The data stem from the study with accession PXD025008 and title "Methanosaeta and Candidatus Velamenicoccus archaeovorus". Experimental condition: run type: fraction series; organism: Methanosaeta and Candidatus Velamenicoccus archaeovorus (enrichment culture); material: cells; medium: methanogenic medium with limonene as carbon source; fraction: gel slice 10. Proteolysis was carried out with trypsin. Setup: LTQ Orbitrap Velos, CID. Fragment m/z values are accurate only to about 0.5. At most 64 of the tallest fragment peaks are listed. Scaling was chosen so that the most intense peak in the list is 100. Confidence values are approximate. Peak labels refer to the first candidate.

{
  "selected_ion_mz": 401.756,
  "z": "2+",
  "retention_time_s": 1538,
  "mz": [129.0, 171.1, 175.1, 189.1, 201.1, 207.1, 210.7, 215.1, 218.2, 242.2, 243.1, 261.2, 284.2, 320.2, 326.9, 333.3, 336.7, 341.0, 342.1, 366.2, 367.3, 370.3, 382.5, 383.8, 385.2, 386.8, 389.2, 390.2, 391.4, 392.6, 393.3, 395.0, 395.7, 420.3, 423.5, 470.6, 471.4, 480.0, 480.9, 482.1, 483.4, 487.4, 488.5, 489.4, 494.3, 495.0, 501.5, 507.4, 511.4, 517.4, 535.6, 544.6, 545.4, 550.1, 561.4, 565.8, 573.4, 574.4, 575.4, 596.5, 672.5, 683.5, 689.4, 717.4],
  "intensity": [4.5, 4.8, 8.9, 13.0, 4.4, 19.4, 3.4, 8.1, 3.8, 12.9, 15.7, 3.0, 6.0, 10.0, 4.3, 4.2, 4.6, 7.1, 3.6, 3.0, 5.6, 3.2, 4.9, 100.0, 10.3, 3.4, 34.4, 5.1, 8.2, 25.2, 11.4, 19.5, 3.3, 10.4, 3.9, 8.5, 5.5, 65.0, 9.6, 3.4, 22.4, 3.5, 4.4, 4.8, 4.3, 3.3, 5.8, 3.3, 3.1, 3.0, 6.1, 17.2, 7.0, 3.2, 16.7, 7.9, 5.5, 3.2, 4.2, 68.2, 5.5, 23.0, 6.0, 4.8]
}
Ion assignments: {"y2 +ST": 207.1, "y3 +I": 320.2, "y5 +QL": 561.4, "y6 +K": 689.4, "b2 +LK": 242.2, "b3 +Q": 370.3, "b4 +L": 483.4, "b5 +I": 596.5, "b6 +S": 683.5, "y2-H2O": 189.1, "precursor-H2O(2+)": 392.6}
Peptide matches: {"LKQLIST": 0.98}
Modifications: none | Chemical formula: C36H67N9O11 | Monoisotopic mass: 801.4960 Da | Backbone bonds with an ion: 6 of 6 | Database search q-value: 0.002 | Order not shown by the fragments: none